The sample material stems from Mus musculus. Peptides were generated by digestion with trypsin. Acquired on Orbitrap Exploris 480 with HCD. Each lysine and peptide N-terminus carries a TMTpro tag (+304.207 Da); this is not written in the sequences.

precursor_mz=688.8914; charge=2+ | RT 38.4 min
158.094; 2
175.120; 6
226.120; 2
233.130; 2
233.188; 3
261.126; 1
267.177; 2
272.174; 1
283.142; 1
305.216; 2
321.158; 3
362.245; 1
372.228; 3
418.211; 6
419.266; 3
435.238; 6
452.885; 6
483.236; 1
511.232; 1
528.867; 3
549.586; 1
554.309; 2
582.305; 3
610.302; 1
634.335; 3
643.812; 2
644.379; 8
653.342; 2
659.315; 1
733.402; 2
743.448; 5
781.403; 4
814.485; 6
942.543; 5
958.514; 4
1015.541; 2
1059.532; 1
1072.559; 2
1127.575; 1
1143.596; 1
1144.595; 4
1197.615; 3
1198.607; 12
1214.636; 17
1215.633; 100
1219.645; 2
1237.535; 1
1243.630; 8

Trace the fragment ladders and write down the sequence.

Since the precursor at m/z 688.8914 has charge 2+, its neutral mass is 1375.768 Da.

In the y series, reading runs from the C-terminus and begins at water plus a proton (19.018):
y1 175.120: +156.102 = R
y3 435.238: +260.118 = possibly L/I + M(+15.99), or P + Y
y5 634.335: +199.097 = possibly A + Q
y6 733.402: +99.067 = V
y8 958.514: +225.112 = possibly P + Q
y9 1015.541: +57.027 = G
Last y ion to MH+: 361.23 = G with the terminal +304.21

b ions read from the N-terminal end; the starting point is a proton (1.007):
b1 362.245: +361.238 = G with the terminal +304.21
b2 419.266: +57.021 = G
b4 644.379: +225.113 = possibly P + Q
b5 743.448: +99.069 = V
b6 814.485: +71.037 = A
b7 942.543: +128.058 = Q
How far from the last b ion to MH+ minus water? 416.22 = an unresolved gap

That gives GG<gap 225.113>VAQ<gap 260.118>R; these steps do not settle the rest.

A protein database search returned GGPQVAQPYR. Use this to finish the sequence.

PQ accounts for the 225.113 gap (calc. 225.111).
PY accounts for the 260.118 gap (calc. 260.116).
The whole peptide comes to 1375.753 Da, against 1375.768 measured.

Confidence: 99%
Matched peaks: 158.094 is y1-NH3; 175.120 is y1; 283.142 is GPQ internal; 305.216 is intact tag; 321.158 is y2-NH3; 362.245 is b1; 418.211 is y3-NH3; 419.266 is b2; 435.238 is y3; 634.335 is y5; 644.379 is b4; 733.402 is y6; 743.448 is b5; 814.485 is b6; 942.543 is b7; 958.514 is y8; 1015.541 is y9